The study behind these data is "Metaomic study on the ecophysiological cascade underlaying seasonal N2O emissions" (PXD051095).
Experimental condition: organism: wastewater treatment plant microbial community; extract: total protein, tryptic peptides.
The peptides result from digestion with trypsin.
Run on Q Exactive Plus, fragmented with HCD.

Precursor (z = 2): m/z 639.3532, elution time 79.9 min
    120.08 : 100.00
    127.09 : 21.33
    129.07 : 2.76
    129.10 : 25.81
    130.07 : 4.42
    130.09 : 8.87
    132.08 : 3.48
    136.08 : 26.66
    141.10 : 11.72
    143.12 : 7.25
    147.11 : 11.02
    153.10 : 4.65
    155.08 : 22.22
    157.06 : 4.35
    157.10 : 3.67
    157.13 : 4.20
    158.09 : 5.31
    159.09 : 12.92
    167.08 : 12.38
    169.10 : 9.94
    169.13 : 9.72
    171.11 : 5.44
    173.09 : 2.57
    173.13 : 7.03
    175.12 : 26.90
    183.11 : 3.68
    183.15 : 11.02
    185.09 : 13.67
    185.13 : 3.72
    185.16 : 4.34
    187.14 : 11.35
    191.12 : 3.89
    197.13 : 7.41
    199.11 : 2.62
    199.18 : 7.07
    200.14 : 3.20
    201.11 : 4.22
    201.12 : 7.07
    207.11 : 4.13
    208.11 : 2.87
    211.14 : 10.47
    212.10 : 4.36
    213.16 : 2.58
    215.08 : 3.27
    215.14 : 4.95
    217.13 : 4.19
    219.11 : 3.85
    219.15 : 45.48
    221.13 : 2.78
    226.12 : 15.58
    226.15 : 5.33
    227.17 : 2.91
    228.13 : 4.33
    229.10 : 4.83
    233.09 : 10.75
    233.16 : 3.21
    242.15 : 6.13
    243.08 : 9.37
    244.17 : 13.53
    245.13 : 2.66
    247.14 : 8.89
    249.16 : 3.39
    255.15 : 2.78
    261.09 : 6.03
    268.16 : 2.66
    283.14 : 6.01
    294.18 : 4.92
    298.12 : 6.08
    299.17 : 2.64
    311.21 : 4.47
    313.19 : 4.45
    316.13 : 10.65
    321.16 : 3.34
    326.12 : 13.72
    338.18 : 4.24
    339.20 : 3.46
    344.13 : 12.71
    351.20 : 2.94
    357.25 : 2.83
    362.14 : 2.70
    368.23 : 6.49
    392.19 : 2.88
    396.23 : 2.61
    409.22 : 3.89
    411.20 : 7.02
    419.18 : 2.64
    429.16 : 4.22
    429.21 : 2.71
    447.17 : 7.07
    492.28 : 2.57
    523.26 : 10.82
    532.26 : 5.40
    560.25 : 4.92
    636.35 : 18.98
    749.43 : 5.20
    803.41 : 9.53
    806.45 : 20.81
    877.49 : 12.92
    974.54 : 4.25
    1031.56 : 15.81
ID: FVGPAGLLNAYR (confident, 99%)
Modified residues: none | Elemental formula: C60H92N16O15 | Calculated mass: 1276.6928 Da | Precursor error: -0.8 ppm | Share of listed intensity explained: 40% | Bonds covered: 10 of 11 | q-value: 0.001 | Residues the ladder does not order: F1-V2
Ion assignments: [(120.08, "F immonium"), (136.08, "Y immonium"), (158.09, "y1-NH3"), (175.12, "y1"), (219.15, "a2"), (226.12, "internal GPA"), (242.15, "internal AGL"), (247.14, "b2"), (283.14, "internal GPAG"), (299.17, "internal LNA"), (321.16, "y2-NH3"), (338.18, "y2"), (339.20, "internal PAGL"), (392.19, "y3-NH3"), (409.22, "y3"), (523.26, "y4"), (636.35, "y5"), (749.43, "y6"), (806.45, "y7"), (877.49, "y8"), (974.54, "y9"), (1031.56, "y10")]